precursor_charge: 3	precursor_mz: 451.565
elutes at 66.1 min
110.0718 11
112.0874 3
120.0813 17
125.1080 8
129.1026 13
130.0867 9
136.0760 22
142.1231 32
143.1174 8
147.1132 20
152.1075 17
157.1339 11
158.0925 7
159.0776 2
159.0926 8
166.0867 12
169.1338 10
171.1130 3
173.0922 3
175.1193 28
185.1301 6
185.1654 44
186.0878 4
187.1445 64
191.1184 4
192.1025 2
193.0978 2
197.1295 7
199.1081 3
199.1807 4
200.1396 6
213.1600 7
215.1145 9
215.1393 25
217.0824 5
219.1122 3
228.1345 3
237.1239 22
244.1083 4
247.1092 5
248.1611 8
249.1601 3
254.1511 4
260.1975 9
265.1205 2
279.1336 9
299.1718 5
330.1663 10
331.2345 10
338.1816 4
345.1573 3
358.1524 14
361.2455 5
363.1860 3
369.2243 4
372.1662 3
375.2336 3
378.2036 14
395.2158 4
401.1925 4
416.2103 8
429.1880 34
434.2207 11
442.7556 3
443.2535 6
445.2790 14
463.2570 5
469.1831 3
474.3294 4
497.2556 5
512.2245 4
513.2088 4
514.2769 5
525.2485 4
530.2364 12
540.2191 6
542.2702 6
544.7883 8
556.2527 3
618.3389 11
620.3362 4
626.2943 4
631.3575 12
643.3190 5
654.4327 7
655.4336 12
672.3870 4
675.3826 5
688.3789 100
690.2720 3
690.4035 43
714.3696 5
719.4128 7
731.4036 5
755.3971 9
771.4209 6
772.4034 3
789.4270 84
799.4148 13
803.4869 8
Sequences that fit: {"TYYGIHC(+57.02)LAVR": "90%"}
PTMs: carbamidomethylation on C7
Order not fixed by the main ion series: T1-Y2, G4-I5, C7-V10
Labelled peaks: 175.1193 y1 | 136.0760 immonium Y | 237.1239 a2 | 378.2036 y6^2 | 618.3389 y5 | 110.0718 immonium H | 755.3971 y6 | 544.7883 y9^2 | 158.0925 y1-NH3 | 247.1092 b2-H2O | 463.2570 y8^2 | 112.0874 immonium R-NH3 | 265.1205 b2

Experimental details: Enzymatic digestion was performed using trypsin. Fragmentation | HCD.